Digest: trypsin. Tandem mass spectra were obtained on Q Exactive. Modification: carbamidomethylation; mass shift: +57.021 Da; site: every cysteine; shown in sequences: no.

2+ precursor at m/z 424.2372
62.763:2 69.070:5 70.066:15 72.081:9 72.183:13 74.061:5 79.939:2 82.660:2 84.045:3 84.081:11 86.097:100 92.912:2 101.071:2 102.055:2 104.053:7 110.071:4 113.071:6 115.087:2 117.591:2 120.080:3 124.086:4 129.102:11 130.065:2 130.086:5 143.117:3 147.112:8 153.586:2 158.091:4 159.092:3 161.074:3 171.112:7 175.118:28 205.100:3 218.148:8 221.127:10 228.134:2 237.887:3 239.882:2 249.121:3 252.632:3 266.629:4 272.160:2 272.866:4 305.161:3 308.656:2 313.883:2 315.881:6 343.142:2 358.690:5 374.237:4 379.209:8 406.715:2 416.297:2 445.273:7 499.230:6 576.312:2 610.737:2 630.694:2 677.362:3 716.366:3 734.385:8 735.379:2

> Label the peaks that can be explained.
86.097: imm L/I
84.081: imm K-NH3
129.102: y1-H2O
72.081: imm V
734.385: y8
147.112: y1
218.148: y2
445.273: y5
171.112: b2
104.053: imm M
358.690: y8-H2O^2+
130.086: y1-NH3
74.061: imm T
374.237: y4
143.117: a2
677.362: y7
716.366: y8-H2O
576.312: y6
228.134: int AGV
272.160: b3

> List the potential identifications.
IGTMAGVAK
Confidence: 99%
Could also be: none found

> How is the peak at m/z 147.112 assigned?
The m/z 147.112 peak is y1, meaning the last residue (K), charge 1+.